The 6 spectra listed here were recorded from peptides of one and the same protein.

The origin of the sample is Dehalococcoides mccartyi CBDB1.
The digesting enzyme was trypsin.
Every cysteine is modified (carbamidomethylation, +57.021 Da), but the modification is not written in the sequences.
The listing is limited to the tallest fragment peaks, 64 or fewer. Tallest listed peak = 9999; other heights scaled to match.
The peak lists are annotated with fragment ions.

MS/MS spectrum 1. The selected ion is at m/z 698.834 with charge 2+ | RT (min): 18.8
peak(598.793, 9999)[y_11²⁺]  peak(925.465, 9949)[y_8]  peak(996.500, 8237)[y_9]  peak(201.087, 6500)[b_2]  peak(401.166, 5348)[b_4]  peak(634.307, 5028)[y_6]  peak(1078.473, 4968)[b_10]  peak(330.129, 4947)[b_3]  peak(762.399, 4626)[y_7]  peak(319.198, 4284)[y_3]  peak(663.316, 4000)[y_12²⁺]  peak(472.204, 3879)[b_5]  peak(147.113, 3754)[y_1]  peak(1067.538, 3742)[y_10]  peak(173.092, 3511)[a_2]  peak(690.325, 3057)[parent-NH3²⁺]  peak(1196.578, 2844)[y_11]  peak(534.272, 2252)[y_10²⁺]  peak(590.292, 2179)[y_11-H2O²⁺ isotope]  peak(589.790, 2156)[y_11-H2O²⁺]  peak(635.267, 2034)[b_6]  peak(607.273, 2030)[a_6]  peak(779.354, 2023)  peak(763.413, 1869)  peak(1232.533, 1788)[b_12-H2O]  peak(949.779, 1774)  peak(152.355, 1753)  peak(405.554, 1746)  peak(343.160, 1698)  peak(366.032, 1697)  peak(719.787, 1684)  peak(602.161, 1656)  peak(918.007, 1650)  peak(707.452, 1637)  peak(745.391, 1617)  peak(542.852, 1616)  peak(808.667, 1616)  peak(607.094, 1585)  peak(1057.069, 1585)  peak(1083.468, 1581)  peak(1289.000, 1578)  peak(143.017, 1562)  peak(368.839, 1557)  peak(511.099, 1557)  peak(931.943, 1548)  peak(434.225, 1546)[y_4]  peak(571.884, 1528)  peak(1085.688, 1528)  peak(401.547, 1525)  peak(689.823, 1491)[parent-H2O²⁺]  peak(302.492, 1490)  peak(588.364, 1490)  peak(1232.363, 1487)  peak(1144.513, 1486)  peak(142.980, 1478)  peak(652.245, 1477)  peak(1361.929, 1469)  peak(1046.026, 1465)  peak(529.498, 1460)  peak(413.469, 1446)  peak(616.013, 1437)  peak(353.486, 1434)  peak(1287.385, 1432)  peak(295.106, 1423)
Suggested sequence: AEEAAYKAEDTAK
Estimated confidence: near certain, 99%

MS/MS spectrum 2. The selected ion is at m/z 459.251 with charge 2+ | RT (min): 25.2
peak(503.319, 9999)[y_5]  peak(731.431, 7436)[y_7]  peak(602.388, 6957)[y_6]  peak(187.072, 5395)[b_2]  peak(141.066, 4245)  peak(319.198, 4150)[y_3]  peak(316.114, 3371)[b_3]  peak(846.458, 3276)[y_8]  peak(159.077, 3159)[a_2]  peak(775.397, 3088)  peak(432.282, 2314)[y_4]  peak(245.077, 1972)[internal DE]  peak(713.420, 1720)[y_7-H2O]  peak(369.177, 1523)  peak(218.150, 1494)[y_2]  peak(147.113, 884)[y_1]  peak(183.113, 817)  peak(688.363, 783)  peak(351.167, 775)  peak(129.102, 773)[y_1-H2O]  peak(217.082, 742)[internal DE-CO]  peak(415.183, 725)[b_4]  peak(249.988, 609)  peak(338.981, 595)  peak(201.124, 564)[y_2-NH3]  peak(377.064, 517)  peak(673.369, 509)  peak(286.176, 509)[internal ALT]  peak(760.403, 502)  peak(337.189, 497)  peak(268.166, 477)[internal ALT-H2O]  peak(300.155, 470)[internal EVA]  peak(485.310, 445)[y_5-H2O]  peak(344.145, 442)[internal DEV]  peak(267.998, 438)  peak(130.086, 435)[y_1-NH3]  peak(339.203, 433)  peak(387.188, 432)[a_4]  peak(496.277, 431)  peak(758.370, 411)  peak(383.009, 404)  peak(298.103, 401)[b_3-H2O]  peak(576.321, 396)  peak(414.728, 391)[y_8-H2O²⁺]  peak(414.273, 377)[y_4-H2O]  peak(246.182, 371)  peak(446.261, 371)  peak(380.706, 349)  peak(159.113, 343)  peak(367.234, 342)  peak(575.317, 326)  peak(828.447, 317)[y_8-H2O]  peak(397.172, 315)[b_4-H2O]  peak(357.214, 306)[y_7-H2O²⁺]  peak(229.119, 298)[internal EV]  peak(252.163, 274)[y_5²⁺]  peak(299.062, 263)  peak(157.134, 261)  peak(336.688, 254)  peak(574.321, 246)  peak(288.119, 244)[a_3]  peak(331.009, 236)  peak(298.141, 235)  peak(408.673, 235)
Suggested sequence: ADEVALTAK
Estimated confidence: near certain, 99%

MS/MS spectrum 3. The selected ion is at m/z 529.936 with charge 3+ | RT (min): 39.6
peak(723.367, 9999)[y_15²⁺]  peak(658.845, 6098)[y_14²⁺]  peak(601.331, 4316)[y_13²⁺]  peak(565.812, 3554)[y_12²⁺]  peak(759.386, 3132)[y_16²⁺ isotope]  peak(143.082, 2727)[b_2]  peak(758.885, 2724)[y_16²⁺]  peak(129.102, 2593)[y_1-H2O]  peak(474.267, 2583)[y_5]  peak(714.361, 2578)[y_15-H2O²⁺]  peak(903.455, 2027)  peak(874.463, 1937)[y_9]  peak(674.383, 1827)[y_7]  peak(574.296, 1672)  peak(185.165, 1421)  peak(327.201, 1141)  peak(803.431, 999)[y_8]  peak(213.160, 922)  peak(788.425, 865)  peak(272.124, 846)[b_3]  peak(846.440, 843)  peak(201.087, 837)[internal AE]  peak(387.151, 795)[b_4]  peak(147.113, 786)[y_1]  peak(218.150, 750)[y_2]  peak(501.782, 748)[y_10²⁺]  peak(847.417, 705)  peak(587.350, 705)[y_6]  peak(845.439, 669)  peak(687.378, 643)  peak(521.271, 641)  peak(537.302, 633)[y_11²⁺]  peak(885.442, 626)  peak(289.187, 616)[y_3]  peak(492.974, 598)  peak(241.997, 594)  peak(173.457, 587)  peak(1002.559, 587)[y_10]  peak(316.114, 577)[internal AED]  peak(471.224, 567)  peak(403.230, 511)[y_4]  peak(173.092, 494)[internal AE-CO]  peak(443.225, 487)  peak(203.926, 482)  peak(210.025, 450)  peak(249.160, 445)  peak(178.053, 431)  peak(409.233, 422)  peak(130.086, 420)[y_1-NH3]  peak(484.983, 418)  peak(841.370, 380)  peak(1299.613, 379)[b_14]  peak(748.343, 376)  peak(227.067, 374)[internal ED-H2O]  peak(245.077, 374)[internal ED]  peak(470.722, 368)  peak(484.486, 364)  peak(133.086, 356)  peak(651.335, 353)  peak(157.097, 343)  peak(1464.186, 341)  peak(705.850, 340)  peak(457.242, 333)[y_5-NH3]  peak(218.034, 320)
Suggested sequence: AAEDAGAKAESIANAAK
Estimated confidence: near certain, 99%

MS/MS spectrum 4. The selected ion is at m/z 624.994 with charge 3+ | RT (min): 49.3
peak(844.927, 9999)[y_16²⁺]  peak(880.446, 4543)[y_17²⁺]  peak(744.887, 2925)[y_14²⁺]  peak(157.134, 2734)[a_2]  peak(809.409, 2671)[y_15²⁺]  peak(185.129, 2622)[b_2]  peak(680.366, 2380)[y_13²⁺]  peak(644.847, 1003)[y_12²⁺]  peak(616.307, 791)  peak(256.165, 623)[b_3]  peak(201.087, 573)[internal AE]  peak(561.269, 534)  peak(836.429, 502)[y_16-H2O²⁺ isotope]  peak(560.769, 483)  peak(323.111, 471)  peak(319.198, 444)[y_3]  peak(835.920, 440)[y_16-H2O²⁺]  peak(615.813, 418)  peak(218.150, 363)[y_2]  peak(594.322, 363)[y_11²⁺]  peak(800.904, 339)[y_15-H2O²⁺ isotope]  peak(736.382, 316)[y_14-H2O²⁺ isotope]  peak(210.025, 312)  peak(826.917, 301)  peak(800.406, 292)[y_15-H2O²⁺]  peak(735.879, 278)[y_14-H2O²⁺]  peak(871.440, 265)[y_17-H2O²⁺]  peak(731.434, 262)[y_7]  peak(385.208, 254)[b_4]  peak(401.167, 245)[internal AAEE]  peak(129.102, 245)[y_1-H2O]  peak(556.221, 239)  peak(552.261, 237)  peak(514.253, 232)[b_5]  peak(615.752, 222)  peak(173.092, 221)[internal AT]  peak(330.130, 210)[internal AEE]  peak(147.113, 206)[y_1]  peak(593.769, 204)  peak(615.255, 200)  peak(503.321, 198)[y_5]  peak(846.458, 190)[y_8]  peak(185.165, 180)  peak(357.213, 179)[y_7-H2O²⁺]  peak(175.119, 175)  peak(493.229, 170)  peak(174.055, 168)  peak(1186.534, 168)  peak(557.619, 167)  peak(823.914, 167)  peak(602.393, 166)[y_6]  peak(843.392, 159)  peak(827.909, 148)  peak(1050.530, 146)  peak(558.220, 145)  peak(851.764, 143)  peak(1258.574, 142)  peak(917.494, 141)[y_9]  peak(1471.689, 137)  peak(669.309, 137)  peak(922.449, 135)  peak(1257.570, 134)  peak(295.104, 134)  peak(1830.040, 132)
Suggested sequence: LAAEEATNRADEVALTAK
Estimated confidence: near certain, 99%

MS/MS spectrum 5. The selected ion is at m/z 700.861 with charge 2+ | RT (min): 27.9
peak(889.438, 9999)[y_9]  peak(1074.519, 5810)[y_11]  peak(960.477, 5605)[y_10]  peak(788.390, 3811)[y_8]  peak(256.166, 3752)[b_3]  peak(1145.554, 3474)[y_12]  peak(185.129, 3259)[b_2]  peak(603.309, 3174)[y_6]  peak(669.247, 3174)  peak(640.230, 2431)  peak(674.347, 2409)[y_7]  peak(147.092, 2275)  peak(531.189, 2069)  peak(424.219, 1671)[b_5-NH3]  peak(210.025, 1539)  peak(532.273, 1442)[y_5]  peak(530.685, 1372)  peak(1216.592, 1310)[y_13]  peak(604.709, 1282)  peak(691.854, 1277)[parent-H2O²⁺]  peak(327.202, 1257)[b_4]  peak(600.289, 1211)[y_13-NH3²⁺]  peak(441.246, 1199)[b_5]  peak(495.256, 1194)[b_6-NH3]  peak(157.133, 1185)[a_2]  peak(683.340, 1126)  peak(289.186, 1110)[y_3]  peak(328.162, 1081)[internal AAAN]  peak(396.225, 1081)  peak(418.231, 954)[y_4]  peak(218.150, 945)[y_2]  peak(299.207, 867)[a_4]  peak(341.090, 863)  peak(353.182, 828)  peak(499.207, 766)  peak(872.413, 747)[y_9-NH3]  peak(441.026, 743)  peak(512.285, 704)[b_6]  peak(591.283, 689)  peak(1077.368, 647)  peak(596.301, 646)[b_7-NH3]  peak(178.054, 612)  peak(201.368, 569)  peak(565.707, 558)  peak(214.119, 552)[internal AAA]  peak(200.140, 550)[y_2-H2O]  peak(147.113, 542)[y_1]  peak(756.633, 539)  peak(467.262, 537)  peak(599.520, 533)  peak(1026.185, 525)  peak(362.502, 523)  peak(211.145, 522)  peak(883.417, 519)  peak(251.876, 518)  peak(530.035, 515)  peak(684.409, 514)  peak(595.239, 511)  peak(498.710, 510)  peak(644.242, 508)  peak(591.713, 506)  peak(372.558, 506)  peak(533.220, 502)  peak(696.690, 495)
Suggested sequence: LAAANATNAANEAAK
Estimated confidence: near certain, 99%

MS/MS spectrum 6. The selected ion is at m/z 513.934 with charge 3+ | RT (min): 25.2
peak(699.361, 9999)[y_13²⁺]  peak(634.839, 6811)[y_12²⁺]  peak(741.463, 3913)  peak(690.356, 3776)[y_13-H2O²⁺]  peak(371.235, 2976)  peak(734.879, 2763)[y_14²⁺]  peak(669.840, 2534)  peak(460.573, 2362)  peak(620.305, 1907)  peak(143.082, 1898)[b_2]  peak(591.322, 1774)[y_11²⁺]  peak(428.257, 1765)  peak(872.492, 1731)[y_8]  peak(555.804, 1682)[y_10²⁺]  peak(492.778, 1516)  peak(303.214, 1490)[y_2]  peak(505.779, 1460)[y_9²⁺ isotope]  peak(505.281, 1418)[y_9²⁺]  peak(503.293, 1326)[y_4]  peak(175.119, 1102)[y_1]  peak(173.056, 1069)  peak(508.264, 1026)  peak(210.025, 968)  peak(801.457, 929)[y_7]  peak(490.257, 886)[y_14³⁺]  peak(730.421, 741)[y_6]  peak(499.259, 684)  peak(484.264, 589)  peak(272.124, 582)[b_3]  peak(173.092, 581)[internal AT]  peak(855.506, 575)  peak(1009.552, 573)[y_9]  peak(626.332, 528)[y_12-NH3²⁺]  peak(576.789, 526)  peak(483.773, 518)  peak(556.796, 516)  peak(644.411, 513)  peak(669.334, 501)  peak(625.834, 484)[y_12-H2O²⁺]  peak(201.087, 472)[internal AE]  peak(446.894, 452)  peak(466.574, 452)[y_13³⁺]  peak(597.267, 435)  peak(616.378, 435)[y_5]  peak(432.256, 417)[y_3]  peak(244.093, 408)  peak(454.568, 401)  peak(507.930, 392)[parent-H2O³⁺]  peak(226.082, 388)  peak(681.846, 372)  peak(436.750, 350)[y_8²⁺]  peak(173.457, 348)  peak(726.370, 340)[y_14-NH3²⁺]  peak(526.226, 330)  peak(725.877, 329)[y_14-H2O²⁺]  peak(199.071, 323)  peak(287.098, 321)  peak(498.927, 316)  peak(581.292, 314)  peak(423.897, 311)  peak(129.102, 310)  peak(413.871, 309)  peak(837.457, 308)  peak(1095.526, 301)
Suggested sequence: AAESATHAANLAEKR
Estimated confidence: near certain, 99%

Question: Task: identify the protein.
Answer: Methyl-accepting transducer domain-containing protein (cbdbA727, A0A916NZ72).

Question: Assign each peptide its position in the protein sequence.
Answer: AAESATHAANLAEKR (55-69), LAAANATNAANEAAK (445-459), AEEAAYKAEDTAK (530-542), LAAEEATNRADEVALTAK (546-563), ADEVALTAK (555-563), AAEDAGAKAESIANAAK (774-790).

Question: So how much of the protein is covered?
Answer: In residues: 78 of 843, or 9%.